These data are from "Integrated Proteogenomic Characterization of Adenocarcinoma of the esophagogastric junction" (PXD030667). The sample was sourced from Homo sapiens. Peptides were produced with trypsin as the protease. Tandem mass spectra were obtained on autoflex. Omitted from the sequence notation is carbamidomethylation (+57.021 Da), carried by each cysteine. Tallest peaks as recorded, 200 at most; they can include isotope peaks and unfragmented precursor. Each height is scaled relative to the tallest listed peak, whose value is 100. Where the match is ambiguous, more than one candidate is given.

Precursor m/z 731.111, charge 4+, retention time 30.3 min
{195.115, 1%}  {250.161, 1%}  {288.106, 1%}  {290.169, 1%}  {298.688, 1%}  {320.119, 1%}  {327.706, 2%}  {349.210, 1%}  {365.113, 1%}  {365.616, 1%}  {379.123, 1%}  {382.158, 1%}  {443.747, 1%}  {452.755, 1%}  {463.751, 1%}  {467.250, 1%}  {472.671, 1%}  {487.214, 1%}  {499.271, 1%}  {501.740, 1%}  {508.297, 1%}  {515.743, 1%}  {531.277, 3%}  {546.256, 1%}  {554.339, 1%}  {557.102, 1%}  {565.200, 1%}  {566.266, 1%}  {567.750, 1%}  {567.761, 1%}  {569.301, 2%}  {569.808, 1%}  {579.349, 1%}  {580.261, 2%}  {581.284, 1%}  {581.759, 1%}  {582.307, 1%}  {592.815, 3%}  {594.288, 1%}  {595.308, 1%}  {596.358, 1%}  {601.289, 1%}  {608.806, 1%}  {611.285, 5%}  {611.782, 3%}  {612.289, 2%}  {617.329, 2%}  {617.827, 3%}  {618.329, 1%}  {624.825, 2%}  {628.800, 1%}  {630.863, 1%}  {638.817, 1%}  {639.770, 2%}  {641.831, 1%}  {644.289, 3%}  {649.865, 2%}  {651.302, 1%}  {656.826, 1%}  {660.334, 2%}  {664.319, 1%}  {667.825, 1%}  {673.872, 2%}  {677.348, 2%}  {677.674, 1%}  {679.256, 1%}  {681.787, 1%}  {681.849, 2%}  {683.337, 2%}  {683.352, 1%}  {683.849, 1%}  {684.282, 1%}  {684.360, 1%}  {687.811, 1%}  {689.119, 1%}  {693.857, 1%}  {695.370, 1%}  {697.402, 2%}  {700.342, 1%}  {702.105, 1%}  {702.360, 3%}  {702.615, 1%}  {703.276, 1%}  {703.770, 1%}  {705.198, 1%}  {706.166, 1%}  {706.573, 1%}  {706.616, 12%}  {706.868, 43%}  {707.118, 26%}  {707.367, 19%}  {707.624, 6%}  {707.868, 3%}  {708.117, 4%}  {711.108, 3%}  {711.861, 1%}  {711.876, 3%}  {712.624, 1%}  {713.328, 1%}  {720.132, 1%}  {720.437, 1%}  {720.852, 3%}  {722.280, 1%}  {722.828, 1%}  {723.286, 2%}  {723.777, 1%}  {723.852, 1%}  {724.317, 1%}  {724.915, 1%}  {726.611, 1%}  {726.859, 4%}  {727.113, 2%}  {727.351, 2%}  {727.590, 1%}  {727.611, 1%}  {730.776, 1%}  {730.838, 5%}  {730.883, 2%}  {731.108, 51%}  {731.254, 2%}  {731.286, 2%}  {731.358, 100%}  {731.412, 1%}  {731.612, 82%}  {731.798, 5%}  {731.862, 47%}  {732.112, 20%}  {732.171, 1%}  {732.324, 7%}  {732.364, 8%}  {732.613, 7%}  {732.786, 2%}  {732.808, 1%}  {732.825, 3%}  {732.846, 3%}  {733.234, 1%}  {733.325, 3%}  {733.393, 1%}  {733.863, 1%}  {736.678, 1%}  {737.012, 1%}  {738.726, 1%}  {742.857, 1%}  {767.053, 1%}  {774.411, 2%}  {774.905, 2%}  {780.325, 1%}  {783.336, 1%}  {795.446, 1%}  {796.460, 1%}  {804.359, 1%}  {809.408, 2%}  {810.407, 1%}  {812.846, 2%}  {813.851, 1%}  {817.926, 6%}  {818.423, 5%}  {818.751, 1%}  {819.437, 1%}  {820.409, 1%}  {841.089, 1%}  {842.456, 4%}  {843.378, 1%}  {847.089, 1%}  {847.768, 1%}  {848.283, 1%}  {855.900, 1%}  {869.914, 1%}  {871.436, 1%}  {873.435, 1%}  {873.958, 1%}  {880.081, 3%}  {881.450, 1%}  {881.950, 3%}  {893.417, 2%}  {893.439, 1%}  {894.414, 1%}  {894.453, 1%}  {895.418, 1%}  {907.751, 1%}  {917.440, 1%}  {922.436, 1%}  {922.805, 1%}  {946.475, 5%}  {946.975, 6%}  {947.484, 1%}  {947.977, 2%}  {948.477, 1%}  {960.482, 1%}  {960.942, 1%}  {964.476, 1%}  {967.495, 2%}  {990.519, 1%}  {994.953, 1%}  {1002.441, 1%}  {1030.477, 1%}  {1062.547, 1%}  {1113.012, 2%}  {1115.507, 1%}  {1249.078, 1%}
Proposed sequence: RKS(+79.97)QEALHEQSSYILSSAETPARPR, 0.90
Modifications: phosphorylation on S3; Calculated mass: 2920.4192 Da; From protein: Ubiquitin carboxyl-terminal hydrolase 40 (USP40, Q9NVE5); Residues: 1197-1221; Organism: Homo sapiens; Stretches of unproven order: K2-Q4, E5-A6, S12-Y13, L15-E19, A22-R25
Fragment annotation: y4++ (250.161), y5 (596.358), y5++ (298.688), y6 (697.402), y6++ (349.210), y11++ (592.815), y14++ (774.411), y15++ (817.926), y16++ (881.950), y17++ (946.475), y24+++ (922.436), b4 (580.261), b6 (780.325), b7 (893.417), b8 (1030.477), b8++ (515.743), b10++ (644.289), b11++ (687.811), b13++ (812.846), b19++ (1113.012), y5-NH3++ (290.169), y9-NH3 (967.495), y15-NH3++ (809.408), y16-NH3++ (873.435), y19-H2O++ (1062.547), b6-NH3++ (382.158), b7-H3PO4 (795.446), b9-H3PO4++ (531.277), b10-H3PO4++ (595.308), b11-H3PO4++ (638.817), b12-NH3++ (722.828), b13-NH3++ (804.359), b14-H3PO4++ (820.409), b15-NH3++ (917.440), b16-NH3++ (960.942), precursor-H3PO4++++ (706.616), precursor-H2O++++ (726.611), precursor-NH3++++ (726.859), precursor++++ (731.108), precursor-NH3++++ iso1 (727.113), precursor++++ iso1 (731.358), precursor++++ iso2 (731.612), precursor++++ iso3 (731.862), y15++ iso1 (818.423), b7 iso1 (894.414), b7 iso2 (895.418), y17++ iso1 (946.975), y17++ iso2 (947.484)